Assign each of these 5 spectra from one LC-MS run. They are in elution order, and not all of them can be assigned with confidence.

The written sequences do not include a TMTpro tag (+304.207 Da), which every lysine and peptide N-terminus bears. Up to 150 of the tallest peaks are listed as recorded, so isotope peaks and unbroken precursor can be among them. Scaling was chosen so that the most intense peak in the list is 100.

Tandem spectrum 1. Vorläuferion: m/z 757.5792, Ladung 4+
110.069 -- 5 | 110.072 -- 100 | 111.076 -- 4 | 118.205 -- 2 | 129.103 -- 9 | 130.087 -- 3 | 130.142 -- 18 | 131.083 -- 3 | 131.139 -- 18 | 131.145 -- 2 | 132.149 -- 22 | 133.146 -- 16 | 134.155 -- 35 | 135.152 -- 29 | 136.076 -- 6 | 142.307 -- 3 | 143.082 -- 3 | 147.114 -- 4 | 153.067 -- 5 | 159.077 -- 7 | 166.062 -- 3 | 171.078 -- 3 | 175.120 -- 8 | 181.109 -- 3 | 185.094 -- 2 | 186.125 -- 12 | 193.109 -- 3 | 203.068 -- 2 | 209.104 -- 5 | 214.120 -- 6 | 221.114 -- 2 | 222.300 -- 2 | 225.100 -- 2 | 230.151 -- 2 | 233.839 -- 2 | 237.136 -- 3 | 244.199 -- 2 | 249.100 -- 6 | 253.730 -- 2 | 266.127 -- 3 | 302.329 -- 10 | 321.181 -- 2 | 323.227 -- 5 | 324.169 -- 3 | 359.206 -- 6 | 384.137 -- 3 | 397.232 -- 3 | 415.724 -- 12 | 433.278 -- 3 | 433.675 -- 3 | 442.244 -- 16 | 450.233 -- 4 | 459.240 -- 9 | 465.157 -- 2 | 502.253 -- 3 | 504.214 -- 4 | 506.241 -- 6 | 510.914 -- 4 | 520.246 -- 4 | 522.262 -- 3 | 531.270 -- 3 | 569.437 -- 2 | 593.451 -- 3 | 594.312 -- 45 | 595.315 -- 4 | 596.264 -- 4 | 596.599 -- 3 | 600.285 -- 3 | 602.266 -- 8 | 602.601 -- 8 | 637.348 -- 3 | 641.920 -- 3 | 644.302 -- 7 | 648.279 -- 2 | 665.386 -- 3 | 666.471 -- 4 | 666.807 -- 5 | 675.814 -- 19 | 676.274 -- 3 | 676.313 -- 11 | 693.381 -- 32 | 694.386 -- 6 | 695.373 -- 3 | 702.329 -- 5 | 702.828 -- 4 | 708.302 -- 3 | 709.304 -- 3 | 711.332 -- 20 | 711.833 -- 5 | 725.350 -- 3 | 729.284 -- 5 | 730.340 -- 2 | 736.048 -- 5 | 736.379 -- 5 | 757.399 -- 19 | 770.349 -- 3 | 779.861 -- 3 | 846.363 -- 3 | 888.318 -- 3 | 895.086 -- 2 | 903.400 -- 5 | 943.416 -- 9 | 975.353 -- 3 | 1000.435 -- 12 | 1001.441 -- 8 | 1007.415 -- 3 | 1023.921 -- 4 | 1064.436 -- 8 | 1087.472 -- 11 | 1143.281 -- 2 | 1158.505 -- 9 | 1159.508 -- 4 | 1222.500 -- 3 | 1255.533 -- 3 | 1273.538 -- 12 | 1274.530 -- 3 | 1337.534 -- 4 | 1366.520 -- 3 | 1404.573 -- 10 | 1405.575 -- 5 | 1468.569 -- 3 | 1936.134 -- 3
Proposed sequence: SSDVHSSGSSDAHMDASGPSDSDM[Oxidation]PSR selected as M+1 - confident
Modified residues: oxidation on M24
Monoisotopic mass: 3025.2586 Da
Matched intensity: 74%
Observed mass: 3026.288 Da (M+1 peak)
Ions assigned:
- 110.072: imm. H
- 594.312: b_3+
- 134.155: tag reporter
- 693.381: b_4+
- 135.152: tag reporter
- 132.149: tag reporter
- 711.332: b_12++
- 675.814: b_11++
- 130.142: tag reporter
- 131.139: tag reporter
- 133.146: tag reporter
- 442.244: y_4-CH4SO+
- 1000.435: y_10-CH4SO+
- 415.724: b_5++
- 1273.538: y_13-CH4SO+
- 1087.472: y_11-CH4SO+
- 676.313: b_11++ iso1
- 1404.573: y_14-CH4SO+
- 943.416: y_9-CH4SO+
- 1158.505: y_12-CH4SO+
- 459.240: b_6++
- 602.601: b_15+++ iso1
- 175.120: y_1+
- 1064.436: y_10+
- 1001.441: y_10-CH4SO+ iso1
- 602.266: b_15+++
- 644.302: y_6-CH4SO+
- 159.077: internal-AS
- 506.241: y_4+
- 694.386: b_4+ iso1
- 359.206: y_3+
- 209.104: internal-AH
- 711.833: b_12++ iso1
- 702.329: b_12-H2O++
- 1405.575: y_14-CH4SO+ iso1
- 504.214: y_9++
- 1337.534: y_13+
- 595.315: b_3+ iso1
- 1159.508: y_12-CH4SO+ iso1
- 450.233: b_6-H2O++
- 111.076: imm. H iso1
- 520.246: b_13+++
- 702.828: b_12-H2O++ iso1
- 1222.500: y_12+
- 709.304: y_6+ iso1
- 1007.415: y_9+
- 531.270: b_8++
- 131.083: internal-AS-CO
- 1468.569: y_14+
- 846.363: y_8-CH4SO+
- 181.109: internal-AH-CO
- 237.136: internal-VH
- 665.386: a_4+
- 708.302: y_6+
- 779.861: b_13++
- 324.169: internal-VHS
- 384.137: internal-HMD
- 522.262: b_8-H2O++
- 225.100: internal-HS
- 131.145: tag reporter
- 185.094: internal-PS
- 203.068: internal-SD

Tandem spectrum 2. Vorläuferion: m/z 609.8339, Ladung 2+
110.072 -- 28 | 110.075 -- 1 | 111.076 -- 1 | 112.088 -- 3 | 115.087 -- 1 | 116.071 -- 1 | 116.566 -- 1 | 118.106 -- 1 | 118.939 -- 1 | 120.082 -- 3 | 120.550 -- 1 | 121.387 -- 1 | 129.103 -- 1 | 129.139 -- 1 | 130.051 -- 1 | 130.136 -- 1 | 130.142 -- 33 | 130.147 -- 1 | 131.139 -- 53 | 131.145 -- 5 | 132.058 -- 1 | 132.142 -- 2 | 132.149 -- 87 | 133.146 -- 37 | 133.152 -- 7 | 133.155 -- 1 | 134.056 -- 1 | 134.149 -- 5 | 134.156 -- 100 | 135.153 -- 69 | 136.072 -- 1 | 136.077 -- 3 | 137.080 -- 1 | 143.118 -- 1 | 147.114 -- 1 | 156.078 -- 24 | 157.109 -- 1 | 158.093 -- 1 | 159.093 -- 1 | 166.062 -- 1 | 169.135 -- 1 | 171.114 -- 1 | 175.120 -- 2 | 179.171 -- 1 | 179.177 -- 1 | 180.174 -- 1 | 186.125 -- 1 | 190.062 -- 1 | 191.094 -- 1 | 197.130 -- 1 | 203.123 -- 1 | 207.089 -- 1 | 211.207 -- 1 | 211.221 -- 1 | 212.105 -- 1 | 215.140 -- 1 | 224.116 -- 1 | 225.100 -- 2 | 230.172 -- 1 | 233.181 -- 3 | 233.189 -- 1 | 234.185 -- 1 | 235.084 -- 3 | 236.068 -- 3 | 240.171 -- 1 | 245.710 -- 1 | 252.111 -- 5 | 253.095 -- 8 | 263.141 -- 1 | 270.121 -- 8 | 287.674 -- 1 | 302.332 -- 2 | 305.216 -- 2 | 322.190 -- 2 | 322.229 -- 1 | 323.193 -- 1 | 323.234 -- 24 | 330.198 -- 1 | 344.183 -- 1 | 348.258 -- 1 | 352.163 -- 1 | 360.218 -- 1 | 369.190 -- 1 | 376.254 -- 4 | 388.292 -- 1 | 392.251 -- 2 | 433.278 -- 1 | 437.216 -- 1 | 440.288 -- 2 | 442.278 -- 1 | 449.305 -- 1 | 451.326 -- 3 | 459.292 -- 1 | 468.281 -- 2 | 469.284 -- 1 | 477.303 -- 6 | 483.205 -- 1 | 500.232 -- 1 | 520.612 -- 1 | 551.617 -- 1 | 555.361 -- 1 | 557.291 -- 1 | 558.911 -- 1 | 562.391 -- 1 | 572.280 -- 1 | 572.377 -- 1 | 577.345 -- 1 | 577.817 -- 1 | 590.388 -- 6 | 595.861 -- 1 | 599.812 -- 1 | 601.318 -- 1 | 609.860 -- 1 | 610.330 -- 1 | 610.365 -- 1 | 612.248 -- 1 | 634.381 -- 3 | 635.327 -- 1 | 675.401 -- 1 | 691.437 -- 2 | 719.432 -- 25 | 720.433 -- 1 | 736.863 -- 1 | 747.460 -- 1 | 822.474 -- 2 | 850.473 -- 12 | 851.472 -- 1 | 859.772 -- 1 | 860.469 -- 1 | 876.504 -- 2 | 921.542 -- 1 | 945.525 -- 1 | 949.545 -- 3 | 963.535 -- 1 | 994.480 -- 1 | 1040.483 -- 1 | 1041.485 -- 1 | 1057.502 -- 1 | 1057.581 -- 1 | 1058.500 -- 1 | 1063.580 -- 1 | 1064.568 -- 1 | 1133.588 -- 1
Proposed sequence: ATLEMVNH - confident
Modified residues: only the fixed ones
Monoisotopic mass: 1217.6399 Da
Matched intensity: 82%
Observed mass: 1217.653 Da
Ions assigned:
- 134.156: tag reporter
- 132.149: tag reporter
- 135.153: tag reporter
- 131.139: tag reporter
- 133.146: tag reporter
- 130.142: tag reporter
- 110.072: imm. H
- 719.432: b_4+
- 156.078: y_1+
- 850.473: b_5+
- 253.095: y_2-NH3+
- 270.121: y_2+
- 133.152: tag reporter
- 590.388: b_3+
- 477.303: b_2+
- 131.145: tag reporter
- 134.149: tag reporter
- 252.111: y_2-H2O+
- 376.254: b_1+
- 949.545: b_6+
- 132.142: tag reporter
- 305.216: cleaved tag
- 691.437: a_4+
- 822.474: a_5+
- 562.391: a_3+
- 130.136: tag reporter
- 572.377: b_3-H2O+
- 1063.580: b_7+
- 720.433: b_4+ iso1
- 111.076: imm. H iso1
- 352.163: y_3-NH3+
- 921.542: a_6+
- 500.232: y_4+
- 601.318: precursor-NH3++
- 215.140: internal-TL
- 129.139: tag reporter
- 851.472: b_5+ iso1
- 348.258: a_1+
- 344.183: internal-TLE
- 133.155: tag reporter
- 483.205: y_4-NH3+
- 449.305: a_2+
- 130.147: tag reporter
- 369.190: y_3+
- 459.292: b_2-H2O+
- 197.130: internal-TL-H2O
- 612.248: y_5-NH3+

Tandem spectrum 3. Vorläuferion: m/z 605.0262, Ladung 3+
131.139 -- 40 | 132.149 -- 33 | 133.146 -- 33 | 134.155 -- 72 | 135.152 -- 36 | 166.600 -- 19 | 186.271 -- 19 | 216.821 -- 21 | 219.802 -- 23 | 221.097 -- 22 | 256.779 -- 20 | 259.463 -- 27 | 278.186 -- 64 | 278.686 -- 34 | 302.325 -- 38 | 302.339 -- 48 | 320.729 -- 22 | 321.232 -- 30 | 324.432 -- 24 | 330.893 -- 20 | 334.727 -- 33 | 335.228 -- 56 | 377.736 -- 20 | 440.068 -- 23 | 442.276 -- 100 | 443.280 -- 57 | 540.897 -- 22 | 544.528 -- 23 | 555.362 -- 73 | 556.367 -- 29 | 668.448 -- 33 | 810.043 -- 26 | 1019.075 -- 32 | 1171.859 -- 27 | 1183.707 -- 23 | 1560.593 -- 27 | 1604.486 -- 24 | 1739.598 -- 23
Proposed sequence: none found
Observed mass: 1812.057 Da

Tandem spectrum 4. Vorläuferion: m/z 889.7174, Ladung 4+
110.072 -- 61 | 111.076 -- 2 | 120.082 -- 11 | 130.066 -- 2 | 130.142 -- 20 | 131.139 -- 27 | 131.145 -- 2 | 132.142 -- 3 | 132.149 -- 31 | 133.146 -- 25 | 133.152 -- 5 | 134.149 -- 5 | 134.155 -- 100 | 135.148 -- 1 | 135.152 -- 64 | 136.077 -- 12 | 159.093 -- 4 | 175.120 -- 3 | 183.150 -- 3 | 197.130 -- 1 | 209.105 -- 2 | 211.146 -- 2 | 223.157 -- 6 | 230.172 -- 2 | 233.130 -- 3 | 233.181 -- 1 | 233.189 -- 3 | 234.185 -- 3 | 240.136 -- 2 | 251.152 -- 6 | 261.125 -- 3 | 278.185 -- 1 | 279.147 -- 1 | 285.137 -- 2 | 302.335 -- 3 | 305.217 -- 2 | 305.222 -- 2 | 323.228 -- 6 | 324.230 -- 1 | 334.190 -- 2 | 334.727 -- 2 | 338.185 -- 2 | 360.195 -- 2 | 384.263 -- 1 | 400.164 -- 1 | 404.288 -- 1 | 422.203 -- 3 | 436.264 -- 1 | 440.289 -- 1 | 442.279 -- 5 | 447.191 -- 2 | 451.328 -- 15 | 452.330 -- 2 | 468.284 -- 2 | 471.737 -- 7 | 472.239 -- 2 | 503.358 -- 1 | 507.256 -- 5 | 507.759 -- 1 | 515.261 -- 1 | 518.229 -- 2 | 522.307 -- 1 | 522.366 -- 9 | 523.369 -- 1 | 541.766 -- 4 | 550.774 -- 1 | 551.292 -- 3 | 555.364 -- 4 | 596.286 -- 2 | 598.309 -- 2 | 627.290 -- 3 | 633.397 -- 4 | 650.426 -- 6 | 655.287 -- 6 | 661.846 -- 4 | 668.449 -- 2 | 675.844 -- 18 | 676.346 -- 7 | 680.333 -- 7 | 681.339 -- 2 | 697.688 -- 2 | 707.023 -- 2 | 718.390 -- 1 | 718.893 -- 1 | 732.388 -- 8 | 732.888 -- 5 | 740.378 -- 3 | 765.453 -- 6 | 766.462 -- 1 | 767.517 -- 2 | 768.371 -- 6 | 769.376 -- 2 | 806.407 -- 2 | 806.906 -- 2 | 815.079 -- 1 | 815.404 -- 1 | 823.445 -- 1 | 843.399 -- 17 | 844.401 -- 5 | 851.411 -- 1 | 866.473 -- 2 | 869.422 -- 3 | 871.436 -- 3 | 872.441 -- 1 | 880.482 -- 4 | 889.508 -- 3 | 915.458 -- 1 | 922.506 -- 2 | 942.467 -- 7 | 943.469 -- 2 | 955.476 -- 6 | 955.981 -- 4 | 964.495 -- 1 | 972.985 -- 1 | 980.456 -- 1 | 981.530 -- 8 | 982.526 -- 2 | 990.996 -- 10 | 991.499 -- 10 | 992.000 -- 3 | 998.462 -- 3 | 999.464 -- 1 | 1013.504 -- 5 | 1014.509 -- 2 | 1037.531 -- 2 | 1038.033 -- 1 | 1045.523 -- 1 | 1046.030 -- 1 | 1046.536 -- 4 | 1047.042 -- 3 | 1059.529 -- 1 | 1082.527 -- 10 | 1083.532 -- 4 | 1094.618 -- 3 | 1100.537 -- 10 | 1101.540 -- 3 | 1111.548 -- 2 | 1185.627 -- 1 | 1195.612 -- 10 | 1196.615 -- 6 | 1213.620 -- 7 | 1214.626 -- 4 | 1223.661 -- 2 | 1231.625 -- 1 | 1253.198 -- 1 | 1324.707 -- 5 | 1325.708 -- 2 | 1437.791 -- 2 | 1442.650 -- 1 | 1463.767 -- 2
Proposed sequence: MDEYVASLHLPSFDAHLTELTDDQAK selected as M+1 - confident
Modified residues: only the fixed ones
Monoisotopic mass: 3553.7896 Da
Matched intensity: 81%
Observed mass: 3554.840 Da (M+1 peak)
Ions assigned:
- 134.155: tag reporter
- 135.152: tag reporter
- 110.072: imm. H
- 132.149: tag reporter
- 131.139: tag reporter
- 133.146: tag reporter
- 130.142: tag reporter
- 675.844: b_9++
- 843.399: b_4+
- 451.328: y_1+
- 136.077: imm. Y
- 120.082: imm. F
- 1195.612: b_8-H2O+
- 1082.527: b_7-H2O+
- 991.499: b_15++ iso1
- 990.996: b_15++
- 1100.537: b_7+
- 522.366: y_2+
- 981.530: y_6+
- 732.388: b_10++
- 1213.620: b_8+
- 676.346: b_9++ iso1
- 680.333: b_3+
- 942.467: b_5+
- 650.426: y_3+
- 223.157: internal-LH-CO
- 251.152: internal-LH
- 655.287: internal-PSFDAH
- 955.476: b_14++
- 765.453: y_4+
- 1196.615: b_8-H2O+ iso1
- 133.152: tag reporter
- 1324.707: y_9+
- 1013.504: b_6+
- 732.888: b_10++ iso1
- 844.401: b_4+ iso1
- 134.149: tag reporter
- 880.482: y_5+
- 1083.532: b_7-H2O+ iso1
- 1046.536: y_16++
- 1214.626: b_8+ iso1
- 633.397: y_3-NH3+
- 955.981: b_14++ iso1
- 183.150: internal-LP-CO
- 551.292: b_2+
- 1101.540: b_7+ iso1
- 1094.618: y_7+
- 1047.042: y_16++ iso1
- 992.000: b_15++ iso2
- 132.142: tag reporter
- 982.526: y_6+ iso1
- 447.191: internal-PSFD
- 1014.509: b_6+ iso1
- 209.105: internal-AH
- 1325.708: y_9+ iso1
- 111.076: imm. H iso1
- 305.217: cleaved tag
- 1223.661: y_8+
- 452.330: y_1+ iso1
- 211.146: internal-LP
- 131.145: tag reporter
- 1463.767: b_10+
- 681.339: b_3+ iso1
- 1037.531: y_16-H2O++
- 943.469: b_5+ iso1
- 1437.791: y_10+
- 338.185: internal-SLH
- 518.229: internal-PSFDA
- 135.148: tag reporter
- 523.369: y_2+ iso1
- 1038.033: y_16-H2O++ iso1
- 1059.529: b_16++
- 964.495: y_6-NH3+
- 815.404: a_4+
- 436.264: b_1+
- 823.445: y_12++
- 1185.627: a_8+
- 766.462: y_4+ iso1

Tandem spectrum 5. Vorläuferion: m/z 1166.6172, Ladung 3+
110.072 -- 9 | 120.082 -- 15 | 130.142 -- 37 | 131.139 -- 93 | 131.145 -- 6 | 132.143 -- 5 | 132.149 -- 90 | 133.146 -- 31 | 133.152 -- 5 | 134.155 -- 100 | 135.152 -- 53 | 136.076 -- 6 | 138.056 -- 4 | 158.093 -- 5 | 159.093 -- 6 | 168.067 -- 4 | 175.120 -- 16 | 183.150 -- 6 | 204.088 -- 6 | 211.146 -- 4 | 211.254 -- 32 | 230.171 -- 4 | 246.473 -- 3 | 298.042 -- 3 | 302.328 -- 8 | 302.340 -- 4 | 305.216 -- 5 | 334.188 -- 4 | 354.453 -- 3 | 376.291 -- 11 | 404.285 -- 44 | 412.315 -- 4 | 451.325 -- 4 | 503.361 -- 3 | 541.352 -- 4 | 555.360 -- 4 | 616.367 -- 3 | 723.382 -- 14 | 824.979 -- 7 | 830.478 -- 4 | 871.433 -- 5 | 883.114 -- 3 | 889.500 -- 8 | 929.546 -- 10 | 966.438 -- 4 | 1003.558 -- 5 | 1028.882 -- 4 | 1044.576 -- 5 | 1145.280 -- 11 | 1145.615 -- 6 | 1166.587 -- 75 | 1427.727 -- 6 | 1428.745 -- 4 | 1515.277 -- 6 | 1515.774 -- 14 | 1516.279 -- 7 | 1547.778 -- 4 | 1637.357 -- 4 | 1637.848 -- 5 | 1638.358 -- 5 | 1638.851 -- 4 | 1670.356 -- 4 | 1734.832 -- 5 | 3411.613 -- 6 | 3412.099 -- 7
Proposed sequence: VPDGVSDIKEEVEM[Oxidation]N[Deamidated]WDVVQVLSER - tentative; alternatively VPDGVSDIKEEVEM[Oxidation]NWDVVQVLSER selected as M+1 - doubtful
The 1 Da shift has two readings: isotope or deamidation.
Observed mass: 3496.830 Da
Ions assigned for the leading candidate:
- 134.155: tag reporter
- 131.139: tag reporter
- 132.149: tag reporter
- 135.152: tag reporter
- 404.285: b_1+
- 130.142: tag reporter
- 133.146: tag reporter
- 175.120: y_1+
- 1515.774: y_24-CH4SO++
- 1145.280: precursor-CH4SO+++
- 376.291: a_1+
- 929.546: y_8+
- 889.500: b_11++
- 824.979: b_10++
- 1516.279: y_24-CH4SO++ iso1
- 1145.615: precursor-CH4SO+++ iso1
- 131.145: tag reporter
- 159.093: imm. W
- 305.216: cleaved tag
- 132.143: tag reporter
- 1044.576: y_9+
- 1003.558: b_13++
- 133.152: tag reporter
- 158.093: y_1-NH3+
- 830.478: y_7+
- 1547.778: y_24++
- 616.367: b_3+

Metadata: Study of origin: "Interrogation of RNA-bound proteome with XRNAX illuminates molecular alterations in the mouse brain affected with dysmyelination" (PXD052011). This one is from Mus musculus. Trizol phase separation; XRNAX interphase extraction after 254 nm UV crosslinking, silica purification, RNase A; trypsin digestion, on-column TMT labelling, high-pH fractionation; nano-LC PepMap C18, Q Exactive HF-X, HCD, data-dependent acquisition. Enzyme: trypsin. Tandem mass spectra were obtained on Q Exactive HF-X by means of HCD fragmentation.